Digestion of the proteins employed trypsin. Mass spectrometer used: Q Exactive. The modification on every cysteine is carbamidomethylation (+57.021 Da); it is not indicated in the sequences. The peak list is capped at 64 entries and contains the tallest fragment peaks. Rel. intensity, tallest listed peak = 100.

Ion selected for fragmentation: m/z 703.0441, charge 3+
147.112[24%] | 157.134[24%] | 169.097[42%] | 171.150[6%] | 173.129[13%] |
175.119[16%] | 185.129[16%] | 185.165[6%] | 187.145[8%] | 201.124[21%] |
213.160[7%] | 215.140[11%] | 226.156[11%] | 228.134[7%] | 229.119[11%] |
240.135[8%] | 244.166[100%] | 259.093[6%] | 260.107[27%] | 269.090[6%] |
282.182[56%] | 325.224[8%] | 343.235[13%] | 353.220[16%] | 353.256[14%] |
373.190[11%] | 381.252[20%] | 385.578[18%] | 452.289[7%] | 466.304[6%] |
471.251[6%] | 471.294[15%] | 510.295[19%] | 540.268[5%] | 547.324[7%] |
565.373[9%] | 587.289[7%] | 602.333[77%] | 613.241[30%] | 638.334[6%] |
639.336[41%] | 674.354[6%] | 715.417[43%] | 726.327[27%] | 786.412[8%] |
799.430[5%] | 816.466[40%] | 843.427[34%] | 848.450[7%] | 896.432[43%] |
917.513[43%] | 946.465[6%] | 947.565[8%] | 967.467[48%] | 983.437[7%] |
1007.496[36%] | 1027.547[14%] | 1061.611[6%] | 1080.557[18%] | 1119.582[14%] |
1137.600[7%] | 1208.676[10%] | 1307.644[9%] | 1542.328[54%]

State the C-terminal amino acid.
Lysine [K].

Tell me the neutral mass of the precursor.
2106.110 Da, obtained as 3 × (m/z − 1.00728).

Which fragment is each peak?
ion	m/z
y1 +K	147.112
y2 +P	244.166
y3 +V	343.235
y4 +Q	471.294
y5 +M	602.333
y6 +I	715.417
y7 +T	816.466
y8 +T	917.513
y10 +GY	1137.600
b2 +IA	185.129
b3 +P	282.182
b4 +A	353.220
b5 +L	466.304
b6 +V	565.373
b10	1027.547
y2-H2O	226.156
y3-H2O	325.224
y10-H2O	1119.582
a2	157.134
int AP	169.097
int LV-CO	185.165
int TI-CO	187.145
int VE-CO	201.124
int LV	213.160
int TI	215.140
int QV	228.134
int VE	229.119
int APA	240.135
int EE	259.093
int MQ	260.107
int IMQ	373.190
int PALV	381.252
int PALVE	510.295
int PALVEE	639.336

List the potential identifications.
{"IAPALVEEFGYTTIMQVPK": "99%"}